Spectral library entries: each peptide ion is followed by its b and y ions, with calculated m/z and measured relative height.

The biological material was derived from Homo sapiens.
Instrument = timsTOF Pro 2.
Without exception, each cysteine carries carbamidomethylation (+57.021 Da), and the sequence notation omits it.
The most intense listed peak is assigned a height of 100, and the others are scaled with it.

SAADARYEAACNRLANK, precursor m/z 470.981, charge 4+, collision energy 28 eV
230.114 58 b3
332.193 100 y3
416.178 61 b5
445.277 66 y4
572.279 62 b6
601.378 73 y5
715.421 88 y6
733.370 52 y12²⁺
768.889 97 y13²⁺
861.921 62 y15²⁺
875.452 60 y7
946.489 84 y8
1017.526 37 y9

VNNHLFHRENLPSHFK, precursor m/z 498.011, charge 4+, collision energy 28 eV
328.162 62 b3
431.240 87 y3
518.272 54 y4
578.305 100 b5
615.325 54 y5
631.313 99 b10²⁺
632.831 21 y10²⁺
687.855 62 b11²⁺
762.907 38 y12²⁺
831.437 56 y13²⁺
842.452 36 y7

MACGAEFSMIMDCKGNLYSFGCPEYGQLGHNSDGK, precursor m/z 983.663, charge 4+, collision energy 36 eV
363.116 41 b3
420.137 19 b4
491.174 55 b5
588.276 63 y11²⁺
620.217 44 b6
657.295 59 y6
701.323 48 y13²⁺
714.317 48 y7
767.285 41 b7
845.332 62 b15²⁺
854.317 27 b8
883.384 49 y16²⁺
926.900 46 y17²⁺
958.895 100 b17²⁺
985.358 44 b9
1008.431 47 y18²⁺
1040.427 58 b18²⁺
1098.442 34 b10
1150.505 33 y21²⁺
1229.482 51 b11
1401.639 22 y13
1583.180 55 y28²⁺
1689.656 30 b15

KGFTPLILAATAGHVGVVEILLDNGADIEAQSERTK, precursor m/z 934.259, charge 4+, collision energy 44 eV
434.240 81 b4
474.741 7 y8²⁺
531.283 100 y9²⁺
644.377 38 b6
689.896 86 b14²⁺
739.430 51 b15²⁺
767.941 59 b16²⁺
817.475 14 b17²⁺
867.009 62 b18²⁺
870.545 47 b8
931.530 75 b19²⁺
936.987 34 y17²⁺
941.582 46 b9
948.474 66 y8
988.072 42 b20²⁺
1044.614 45 b21²⁺
1129.087 56 y21²⁺
1176.585 52 y10
1241.725 62 b13
1311.180 56 y25²⁺

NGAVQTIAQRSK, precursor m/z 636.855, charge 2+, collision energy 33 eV
342.177 7 b4
470.236 100 b5
589.342 93 y5
702.426 54 y6
755.405 60 b8
803.473 60 y7
931.532 82 y8

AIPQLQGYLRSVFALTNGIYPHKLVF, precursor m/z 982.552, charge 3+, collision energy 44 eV
378.239 78 y3
506.334 60 y4
523.324 37 b5
537.311 65 y9²⁺
594.332 69 y10²⁺
643.393 46 y5
651.382 25 b6
708.404 40 b7
737.414 66 b13²⁺
740.445 52 y6
772.933 62 b14²⁺
810.451 80 y14²⁺
871.467 47 b8
879.999 65 b16²⁺
903.501 48 y16²⁺
903.509 100 y7
965.531 36 b18²⁺
984.551 60 b9
1016.593 42 y8
1022.073 73 b19²⁺
1073.614 68 y9
1103.605 38 b20²⁺
1140.652 30 b10
1148.136 46 y20²⁺
1187.657 81 y10
1212.165 35 y21²⁺
1220.660 40 b22²⁺
1227.684 37 b11
1268.707 49 y22²⁺
1284.708 41 b23²⁺
1288.705 25 y11
1326.753 24 b12
1332.737 73 y23²⁺
1341.250 45 b24²⁺
1381.263 74 y24²⁺
1401.789 70 y12
1473.821 52 b13